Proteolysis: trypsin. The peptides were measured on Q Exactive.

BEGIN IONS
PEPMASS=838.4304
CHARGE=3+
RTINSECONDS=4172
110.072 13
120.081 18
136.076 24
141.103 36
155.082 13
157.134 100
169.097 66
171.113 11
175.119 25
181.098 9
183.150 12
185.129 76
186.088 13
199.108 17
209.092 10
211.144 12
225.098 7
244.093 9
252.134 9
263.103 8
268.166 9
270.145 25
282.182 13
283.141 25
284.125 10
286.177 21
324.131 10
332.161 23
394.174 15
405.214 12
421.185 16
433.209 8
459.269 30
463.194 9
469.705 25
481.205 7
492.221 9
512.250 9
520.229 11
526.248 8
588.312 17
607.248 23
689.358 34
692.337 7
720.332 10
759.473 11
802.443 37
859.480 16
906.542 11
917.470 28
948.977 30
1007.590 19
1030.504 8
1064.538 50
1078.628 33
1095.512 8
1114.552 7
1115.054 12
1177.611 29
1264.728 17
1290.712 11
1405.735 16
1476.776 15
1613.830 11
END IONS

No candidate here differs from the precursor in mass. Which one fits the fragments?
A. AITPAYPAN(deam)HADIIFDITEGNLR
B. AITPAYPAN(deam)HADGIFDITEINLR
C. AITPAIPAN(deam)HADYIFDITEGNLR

A
Tally of matched b and y ions: 16 for A, 10 for B and 12 for C.

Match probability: 0.95
Peak annotations: imm. H at 110.07, imm. F at 120.08, imm. Y at 136.08, int PA-28 at 141.10, a2 at 157.13, int PA at 169.10, int TP-28 at 171.11, y1 at 175.12, int TP-18 at 181.10, b2 at 185.13, int TP at 199.11, int TPA-18 at 252.13, int FD at 263.10, b3-18 at 268.17, int TPA at 270.15, int PAN(deam) at 284.13, b3 at 286.18, int AN(deam)H at 324.13, int PAY at 332.16, int PAN(deam)H at 421.19, int TPAY at 433.21, y4 at 459.27, int PAN(deam)HA at 492.22, y5 at 588.31, int PAN(deam)HAD at 607.25, y6 at 689.36, y7 at 802.44, y8 at 917.47, y17^2 at 948.98, y18^2 at 1030.50, y9 at 1064.54, y20^2 at 1114.55, y20^2 13C at 1115.05, y11 at 1290.71, y12 at 1405.74, y13 at 1476.78, y14 at 1613.83